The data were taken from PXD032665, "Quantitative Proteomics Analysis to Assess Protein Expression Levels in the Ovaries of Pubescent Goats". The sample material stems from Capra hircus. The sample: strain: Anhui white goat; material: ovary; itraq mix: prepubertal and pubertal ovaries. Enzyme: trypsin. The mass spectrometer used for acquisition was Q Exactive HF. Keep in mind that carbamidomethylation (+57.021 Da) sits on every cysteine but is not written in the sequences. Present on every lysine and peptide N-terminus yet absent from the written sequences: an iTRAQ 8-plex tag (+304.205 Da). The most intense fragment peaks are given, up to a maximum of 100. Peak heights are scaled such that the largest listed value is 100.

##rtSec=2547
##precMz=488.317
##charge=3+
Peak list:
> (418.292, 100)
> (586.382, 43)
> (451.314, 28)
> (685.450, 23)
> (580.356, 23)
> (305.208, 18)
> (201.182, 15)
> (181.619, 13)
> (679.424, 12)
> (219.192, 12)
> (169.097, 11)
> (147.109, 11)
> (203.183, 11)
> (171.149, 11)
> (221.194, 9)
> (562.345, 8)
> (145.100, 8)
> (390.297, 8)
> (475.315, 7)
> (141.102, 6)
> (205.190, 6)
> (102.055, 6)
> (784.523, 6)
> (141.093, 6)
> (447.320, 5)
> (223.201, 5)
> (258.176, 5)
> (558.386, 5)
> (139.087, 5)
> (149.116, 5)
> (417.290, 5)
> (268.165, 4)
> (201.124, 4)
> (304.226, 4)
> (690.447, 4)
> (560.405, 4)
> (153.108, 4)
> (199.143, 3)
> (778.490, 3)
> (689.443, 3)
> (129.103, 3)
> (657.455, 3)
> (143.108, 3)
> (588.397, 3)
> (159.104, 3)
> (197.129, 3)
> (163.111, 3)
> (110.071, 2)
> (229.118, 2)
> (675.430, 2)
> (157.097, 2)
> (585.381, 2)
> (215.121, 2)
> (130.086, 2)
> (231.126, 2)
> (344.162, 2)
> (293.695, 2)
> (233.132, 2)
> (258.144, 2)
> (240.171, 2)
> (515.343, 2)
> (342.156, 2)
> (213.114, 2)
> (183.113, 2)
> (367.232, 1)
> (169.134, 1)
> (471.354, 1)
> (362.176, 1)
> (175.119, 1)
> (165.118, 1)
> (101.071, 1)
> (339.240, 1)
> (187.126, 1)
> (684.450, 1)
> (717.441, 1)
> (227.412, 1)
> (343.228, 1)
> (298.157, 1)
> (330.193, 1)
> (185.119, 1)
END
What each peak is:
mz,ion
418.29,b1
586.38,b3
451.31,y1
685.45,b4
580.36,y2
305.21,whole tag
679.42,y3
169.10,int(PA)
171.15,int(VV-28)
562.35,y2-18
390.30,a1
141.10,int(PA-28)
102.06,imm(E)
784.52,b5
558.39,a3
268.17,int(PAV)
201.12,int(VE-28)
199.14,int(VV)
778.49,y4
657.46,a4
229.12,int(VE)
515.34,b2
367.23,int(PAVV)
Call: IPAVVVEK [99%]
Chemical formula: C54[13C]14H119N15[15N]2O17
Theoretical neutral mass: 1461.9380 Da
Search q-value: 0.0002